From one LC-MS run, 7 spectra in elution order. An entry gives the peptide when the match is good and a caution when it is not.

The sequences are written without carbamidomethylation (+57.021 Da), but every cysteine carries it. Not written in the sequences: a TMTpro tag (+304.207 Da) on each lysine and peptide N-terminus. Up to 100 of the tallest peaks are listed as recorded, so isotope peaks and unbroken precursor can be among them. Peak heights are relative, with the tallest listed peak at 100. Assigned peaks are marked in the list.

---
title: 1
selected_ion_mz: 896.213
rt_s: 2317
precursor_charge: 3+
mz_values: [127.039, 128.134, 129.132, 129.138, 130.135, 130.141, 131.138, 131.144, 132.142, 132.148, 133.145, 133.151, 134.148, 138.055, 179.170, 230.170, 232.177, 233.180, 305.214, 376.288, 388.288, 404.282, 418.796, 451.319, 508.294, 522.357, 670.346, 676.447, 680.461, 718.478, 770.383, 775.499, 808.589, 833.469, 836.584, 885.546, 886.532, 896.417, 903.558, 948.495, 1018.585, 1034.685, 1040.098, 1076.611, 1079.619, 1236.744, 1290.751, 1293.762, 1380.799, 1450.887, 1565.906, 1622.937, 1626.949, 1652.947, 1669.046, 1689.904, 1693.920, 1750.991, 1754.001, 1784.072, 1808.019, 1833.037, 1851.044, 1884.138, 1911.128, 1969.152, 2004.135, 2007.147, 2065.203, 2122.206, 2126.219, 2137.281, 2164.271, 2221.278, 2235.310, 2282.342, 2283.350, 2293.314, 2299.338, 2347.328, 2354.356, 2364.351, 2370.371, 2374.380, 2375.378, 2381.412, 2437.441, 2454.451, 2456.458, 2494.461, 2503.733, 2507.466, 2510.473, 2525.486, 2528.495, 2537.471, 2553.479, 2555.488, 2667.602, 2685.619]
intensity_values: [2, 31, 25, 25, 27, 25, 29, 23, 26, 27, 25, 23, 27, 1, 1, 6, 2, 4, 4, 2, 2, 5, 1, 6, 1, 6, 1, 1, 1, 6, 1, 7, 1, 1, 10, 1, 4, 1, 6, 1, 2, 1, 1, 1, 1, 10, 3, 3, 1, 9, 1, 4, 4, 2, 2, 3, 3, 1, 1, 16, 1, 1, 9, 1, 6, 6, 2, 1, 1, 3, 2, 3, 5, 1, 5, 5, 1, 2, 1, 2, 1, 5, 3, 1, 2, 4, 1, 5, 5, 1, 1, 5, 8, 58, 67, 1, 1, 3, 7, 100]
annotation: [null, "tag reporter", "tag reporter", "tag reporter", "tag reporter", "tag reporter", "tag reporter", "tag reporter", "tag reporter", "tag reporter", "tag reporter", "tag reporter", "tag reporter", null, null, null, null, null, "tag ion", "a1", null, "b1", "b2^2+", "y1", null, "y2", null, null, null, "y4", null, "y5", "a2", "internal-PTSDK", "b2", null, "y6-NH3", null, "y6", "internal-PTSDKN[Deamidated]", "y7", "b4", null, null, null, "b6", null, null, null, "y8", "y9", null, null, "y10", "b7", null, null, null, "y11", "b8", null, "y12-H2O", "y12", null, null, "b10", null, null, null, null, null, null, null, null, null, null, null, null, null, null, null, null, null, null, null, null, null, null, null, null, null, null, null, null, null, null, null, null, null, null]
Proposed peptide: VKPTSDKN[Deamidated]QGPVAK
Estimated probability: 99%
Calculated monoisotopic mass: 2685.6171 Da; Matched intensity: 54%; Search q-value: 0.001; Residues the ladder does not order: P11-V12

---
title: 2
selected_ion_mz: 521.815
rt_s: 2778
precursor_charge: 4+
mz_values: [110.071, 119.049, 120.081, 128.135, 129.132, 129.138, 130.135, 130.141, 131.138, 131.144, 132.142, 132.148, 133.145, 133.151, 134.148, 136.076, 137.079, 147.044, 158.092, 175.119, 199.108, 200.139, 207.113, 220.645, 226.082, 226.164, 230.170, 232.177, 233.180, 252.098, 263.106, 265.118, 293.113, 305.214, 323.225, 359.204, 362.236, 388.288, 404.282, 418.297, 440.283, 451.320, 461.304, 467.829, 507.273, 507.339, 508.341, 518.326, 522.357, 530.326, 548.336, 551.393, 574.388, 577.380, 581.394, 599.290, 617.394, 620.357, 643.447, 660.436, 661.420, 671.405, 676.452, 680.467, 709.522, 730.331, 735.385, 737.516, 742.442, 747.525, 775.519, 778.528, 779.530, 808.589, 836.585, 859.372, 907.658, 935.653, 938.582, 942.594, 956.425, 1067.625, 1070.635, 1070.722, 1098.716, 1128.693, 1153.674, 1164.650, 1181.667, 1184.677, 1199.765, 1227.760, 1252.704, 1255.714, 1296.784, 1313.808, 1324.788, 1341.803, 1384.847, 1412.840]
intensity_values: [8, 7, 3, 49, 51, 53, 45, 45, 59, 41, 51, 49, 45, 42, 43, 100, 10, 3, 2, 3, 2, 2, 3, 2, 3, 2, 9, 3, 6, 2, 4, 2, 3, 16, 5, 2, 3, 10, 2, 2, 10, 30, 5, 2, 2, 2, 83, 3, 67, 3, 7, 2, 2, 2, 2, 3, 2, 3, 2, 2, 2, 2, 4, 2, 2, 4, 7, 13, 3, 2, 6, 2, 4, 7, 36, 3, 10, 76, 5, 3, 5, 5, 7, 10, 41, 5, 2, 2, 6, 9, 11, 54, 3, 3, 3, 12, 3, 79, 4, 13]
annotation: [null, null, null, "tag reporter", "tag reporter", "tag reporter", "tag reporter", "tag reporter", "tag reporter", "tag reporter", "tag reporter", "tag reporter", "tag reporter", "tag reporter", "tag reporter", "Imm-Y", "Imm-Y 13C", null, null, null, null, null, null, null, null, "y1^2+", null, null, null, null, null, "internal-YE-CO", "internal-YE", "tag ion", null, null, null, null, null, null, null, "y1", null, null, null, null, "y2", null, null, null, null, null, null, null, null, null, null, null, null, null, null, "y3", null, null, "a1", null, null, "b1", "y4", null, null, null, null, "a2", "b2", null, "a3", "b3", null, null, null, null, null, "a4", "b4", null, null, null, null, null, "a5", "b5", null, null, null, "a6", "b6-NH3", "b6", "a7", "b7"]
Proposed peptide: KVVYENAYGK with an M+1 precursor
Estimated probability: 99%
Calculated monoisotopic mass: 2082.2295 Da; Matched intensity: 80%; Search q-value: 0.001; Residues the ladder does not order: none

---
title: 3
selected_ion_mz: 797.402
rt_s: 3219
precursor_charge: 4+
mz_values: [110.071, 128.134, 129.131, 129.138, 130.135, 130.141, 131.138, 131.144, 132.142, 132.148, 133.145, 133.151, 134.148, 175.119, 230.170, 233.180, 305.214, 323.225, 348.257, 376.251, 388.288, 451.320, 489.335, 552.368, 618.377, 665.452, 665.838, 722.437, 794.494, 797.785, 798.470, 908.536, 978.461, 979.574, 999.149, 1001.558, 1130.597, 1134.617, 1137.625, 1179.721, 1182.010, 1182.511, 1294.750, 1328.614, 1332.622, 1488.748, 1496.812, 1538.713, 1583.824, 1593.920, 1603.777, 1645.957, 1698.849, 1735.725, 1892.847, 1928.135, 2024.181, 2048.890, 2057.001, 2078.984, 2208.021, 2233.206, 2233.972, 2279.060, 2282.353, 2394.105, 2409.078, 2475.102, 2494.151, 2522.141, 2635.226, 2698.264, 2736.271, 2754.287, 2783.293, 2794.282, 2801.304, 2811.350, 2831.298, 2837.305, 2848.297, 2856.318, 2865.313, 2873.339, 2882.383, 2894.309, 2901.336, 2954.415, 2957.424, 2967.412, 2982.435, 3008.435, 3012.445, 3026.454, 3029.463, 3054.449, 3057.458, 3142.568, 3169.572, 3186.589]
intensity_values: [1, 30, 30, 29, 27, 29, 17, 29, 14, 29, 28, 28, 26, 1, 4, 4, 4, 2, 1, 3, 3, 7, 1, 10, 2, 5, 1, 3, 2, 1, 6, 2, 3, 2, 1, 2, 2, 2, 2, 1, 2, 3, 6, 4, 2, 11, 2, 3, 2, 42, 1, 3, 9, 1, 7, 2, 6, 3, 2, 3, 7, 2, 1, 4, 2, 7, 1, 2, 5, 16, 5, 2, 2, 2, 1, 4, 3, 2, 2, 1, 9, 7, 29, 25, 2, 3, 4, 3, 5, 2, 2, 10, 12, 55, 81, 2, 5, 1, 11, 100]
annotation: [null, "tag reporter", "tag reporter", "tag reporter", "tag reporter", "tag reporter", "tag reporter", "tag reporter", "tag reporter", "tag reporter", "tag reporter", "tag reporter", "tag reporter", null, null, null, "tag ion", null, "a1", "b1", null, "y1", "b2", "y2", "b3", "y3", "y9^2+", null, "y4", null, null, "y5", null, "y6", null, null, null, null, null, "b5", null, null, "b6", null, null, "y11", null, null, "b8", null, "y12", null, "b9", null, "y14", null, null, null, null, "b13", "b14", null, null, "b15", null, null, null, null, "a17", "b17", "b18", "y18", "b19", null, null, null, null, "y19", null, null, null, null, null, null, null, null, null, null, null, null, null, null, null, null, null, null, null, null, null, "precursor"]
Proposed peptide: AIEKEDCEDTGAEEANELTK with a sodium ion in place of a proton (+21.982 Da) (unlocalised)
Estimated probability: 90%

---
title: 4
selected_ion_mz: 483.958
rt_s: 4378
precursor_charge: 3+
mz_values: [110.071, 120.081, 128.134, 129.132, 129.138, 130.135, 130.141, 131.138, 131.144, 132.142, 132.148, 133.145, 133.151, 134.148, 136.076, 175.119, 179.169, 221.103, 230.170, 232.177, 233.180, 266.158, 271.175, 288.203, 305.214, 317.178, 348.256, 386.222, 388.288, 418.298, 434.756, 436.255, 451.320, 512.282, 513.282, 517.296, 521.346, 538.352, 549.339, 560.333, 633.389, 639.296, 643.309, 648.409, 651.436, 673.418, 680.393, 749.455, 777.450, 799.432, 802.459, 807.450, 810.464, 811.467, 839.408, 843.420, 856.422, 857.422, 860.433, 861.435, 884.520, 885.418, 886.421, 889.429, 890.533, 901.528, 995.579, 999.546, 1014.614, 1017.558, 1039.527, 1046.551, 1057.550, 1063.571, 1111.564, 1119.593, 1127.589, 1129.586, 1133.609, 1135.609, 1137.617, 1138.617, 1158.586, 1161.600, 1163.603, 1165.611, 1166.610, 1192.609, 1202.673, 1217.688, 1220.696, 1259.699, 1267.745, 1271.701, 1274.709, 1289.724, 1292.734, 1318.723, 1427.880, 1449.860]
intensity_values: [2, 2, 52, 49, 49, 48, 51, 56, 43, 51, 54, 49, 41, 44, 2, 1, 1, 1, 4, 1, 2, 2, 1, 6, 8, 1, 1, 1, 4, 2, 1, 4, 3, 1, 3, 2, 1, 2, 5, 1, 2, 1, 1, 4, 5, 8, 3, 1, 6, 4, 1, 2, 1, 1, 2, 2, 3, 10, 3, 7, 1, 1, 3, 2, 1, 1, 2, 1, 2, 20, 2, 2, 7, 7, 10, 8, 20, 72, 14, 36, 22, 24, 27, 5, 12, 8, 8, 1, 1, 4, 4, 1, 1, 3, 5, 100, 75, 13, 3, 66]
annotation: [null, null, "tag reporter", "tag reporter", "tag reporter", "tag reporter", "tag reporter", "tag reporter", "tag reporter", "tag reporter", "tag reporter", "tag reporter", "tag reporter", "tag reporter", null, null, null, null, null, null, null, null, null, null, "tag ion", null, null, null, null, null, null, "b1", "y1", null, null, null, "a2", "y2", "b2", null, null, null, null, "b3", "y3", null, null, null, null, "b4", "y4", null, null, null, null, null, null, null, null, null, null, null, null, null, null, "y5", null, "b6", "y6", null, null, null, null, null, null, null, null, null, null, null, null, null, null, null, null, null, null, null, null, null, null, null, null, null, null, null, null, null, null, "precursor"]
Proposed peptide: MLVELSK plus a sodium ion in place of a proton (+21.982 Da), site not determined
Estimated probability: 40%
Not ruled out: other, probability 60%

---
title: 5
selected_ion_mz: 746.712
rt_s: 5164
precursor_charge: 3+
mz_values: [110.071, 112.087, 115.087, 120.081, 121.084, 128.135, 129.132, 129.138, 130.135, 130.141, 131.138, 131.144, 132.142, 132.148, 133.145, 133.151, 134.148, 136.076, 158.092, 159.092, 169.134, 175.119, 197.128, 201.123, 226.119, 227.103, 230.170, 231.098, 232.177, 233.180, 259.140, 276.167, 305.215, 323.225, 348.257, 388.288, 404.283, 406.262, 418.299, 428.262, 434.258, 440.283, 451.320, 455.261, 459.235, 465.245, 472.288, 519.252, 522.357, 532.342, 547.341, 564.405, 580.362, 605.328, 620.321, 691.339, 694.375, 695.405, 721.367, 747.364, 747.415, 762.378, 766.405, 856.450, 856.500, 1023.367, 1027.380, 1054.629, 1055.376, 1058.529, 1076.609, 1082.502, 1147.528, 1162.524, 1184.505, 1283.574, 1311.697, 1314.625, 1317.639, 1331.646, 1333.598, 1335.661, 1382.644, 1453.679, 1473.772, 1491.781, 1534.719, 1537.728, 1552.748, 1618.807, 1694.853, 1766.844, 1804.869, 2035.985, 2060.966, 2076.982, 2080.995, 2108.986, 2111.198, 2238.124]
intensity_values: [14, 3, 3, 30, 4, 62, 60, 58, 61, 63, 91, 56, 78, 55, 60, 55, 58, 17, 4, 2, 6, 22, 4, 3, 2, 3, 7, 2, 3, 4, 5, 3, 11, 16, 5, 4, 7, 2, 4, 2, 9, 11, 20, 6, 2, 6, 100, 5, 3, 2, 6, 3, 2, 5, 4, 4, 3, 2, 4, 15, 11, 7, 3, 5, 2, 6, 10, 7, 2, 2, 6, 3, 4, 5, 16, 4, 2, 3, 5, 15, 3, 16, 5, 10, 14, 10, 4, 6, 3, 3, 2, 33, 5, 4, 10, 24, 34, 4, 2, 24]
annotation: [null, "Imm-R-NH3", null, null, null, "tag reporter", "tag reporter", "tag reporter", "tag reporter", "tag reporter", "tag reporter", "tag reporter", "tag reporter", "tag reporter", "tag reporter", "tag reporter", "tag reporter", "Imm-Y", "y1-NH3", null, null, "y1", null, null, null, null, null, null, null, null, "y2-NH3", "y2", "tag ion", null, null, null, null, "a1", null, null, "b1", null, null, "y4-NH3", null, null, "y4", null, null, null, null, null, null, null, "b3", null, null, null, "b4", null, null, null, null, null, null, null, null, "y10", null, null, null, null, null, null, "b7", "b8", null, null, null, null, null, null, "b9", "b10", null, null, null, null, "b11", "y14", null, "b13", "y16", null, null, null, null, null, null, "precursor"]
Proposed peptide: EGETYYDVVAVVDPVTR, carrying a sodium ion in place of a proton (+21.982 Da) at an undetermined site
Estimated probability: 90%

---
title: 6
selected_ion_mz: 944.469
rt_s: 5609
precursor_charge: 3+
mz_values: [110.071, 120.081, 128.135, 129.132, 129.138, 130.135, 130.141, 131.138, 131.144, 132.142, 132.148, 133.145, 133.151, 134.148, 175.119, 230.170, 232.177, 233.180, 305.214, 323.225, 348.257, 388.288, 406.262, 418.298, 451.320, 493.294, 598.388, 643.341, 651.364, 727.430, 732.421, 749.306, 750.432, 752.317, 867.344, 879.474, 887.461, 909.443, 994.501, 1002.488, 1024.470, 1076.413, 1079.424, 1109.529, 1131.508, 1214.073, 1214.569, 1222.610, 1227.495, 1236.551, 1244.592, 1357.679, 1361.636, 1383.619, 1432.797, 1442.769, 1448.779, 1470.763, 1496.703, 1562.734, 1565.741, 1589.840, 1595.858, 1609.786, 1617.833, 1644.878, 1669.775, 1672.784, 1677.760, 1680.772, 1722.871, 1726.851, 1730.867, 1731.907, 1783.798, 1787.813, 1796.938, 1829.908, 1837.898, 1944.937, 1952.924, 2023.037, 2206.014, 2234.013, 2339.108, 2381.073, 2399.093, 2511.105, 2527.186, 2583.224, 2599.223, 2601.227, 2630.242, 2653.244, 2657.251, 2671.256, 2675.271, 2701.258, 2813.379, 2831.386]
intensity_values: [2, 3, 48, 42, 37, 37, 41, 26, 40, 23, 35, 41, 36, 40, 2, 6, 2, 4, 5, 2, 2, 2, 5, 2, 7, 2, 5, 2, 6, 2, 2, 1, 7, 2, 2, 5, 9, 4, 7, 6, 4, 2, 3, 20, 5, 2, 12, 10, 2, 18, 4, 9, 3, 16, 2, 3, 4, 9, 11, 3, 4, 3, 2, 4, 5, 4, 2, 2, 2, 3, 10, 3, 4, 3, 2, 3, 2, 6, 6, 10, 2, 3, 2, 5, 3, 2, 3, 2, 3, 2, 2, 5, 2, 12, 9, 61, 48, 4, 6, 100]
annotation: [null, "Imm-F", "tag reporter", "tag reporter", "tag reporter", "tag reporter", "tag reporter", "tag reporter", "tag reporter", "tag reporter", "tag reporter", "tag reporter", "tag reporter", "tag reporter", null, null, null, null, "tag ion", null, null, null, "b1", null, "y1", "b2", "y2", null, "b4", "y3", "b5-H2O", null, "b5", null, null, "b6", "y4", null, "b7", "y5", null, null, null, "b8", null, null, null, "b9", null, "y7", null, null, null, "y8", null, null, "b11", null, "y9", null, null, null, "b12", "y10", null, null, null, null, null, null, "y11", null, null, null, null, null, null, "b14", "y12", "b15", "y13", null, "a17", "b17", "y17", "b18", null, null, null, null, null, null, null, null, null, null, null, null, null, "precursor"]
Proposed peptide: TSGTVEDDLIIFPDDCEFK plus a sodium ion in place of a proton (+21.982 Da), site not determined
Estimated probability: 90%

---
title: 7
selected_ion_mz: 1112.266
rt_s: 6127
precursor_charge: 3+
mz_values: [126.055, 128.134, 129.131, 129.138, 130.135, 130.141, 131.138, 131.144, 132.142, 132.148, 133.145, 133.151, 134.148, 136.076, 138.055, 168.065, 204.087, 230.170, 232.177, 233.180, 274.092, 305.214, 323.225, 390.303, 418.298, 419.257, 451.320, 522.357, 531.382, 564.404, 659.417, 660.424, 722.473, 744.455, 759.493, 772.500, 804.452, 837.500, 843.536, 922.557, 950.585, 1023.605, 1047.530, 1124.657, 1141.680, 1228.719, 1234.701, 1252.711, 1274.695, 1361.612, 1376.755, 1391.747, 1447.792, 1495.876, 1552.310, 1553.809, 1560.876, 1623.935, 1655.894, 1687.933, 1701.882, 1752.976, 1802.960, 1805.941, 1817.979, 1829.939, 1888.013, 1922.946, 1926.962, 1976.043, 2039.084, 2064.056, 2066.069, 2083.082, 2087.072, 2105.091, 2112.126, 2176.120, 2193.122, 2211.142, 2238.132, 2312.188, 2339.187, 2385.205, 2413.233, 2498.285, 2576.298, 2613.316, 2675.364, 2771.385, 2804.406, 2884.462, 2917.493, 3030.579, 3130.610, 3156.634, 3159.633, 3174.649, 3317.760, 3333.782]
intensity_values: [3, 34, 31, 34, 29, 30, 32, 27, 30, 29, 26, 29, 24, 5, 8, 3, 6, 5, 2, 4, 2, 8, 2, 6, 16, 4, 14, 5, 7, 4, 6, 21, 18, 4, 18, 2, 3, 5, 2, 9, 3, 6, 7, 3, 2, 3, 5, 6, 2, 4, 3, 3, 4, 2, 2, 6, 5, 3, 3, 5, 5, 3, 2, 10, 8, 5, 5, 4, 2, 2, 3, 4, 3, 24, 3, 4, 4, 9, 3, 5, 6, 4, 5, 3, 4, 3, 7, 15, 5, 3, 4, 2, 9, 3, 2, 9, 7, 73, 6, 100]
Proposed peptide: unknown

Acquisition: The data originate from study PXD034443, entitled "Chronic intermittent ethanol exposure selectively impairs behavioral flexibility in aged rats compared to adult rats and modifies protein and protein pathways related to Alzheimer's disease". The sample was taken from Rattus norvegicus. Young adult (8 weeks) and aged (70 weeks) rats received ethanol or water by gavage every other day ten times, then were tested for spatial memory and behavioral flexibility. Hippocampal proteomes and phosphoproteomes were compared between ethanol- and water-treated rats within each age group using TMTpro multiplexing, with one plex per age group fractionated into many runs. The sample: material: hippocampus; time: aged (70 weeks old at start); tmt mix: ethanol gavage and water gavage rats; fraction: 14. Digested with trypsin. The experiment used Q Exactive HF as its mass spectrometer.